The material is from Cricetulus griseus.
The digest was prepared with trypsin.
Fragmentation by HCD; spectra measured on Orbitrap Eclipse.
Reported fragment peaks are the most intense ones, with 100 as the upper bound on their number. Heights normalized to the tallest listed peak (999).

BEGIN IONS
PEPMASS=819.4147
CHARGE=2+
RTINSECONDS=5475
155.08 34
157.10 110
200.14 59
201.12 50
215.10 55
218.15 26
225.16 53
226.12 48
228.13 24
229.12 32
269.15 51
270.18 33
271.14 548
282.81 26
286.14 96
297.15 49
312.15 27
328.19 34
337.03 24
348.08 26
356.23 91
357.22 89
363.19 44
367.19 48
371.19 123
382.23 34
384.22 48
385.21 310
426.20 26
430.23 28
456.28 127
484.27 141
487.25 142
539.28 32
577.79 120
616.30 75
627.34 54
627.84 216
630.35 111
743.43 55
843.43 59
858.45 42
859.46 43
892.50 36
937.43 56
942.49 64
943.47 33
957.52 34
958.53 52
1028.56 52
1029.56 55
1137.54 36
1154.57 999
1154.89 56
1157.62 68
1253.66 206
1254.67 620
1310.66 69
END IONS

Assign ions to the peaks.
1154.57 y11
385.21 b4
487.25 y5
484.27 b5
456.28 a5
577.79 y11^2+
157.10 GV internal
286.14 DIG internal
616.30 y6
1310.66 y13
942.49 y9
200.14 y2-18
843.43 y8
215.10 b2
201.12 y2-17
367.19 b4-18
1137.54 y11-17
328.19 b3
155.08 GP internal
539.28 PDVNI internal
229.12 DI internal
430.23 y4
312.15 VPD internal
218.15 y2
426.20 PDVN internal
228.13 NI internal

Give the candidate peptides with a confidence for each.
{"VDIGVPDVNIEGPDAK": "90%"}

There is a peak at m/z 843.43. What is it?
m/z 843.43 represents y8, namely the last 8 residues (NIEGPDAK), charge 1+.